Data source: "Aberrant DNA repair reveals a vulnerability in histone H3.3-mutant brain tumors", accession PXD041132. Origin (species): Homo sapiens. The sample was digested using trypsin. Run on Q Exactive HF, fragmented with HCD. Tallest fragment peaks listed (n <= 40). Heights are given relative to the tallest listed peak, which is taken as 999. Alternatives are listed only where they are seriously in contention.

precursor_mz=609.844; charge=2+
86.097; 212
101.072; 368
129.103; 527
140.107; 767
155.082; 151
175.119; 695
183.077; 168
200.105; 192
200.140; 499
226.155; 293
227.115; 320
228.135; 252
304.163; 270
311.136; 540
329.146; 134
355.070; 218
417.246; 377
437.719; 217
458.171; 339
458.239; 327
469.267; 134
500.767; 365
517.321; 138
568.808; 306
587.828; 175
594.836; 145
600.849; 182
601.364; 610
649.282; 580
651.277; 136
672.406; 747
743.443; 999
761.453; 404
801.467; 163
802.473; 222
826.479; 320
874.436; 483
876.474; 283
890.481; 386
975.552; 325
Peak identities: {"y1 +R": 175.119, "y6": 761.453, "y7 +D": 876.474, "y8 +V": 975.552, "b4": 458.239, "y6-H2O": 743.443, "b2-NH3": 227.115, "imm. L/I": 86.097}
Peptide: SRVDSK[+56.0262]TLTR
Conf.: 35%
Other possibilities: something else (65%)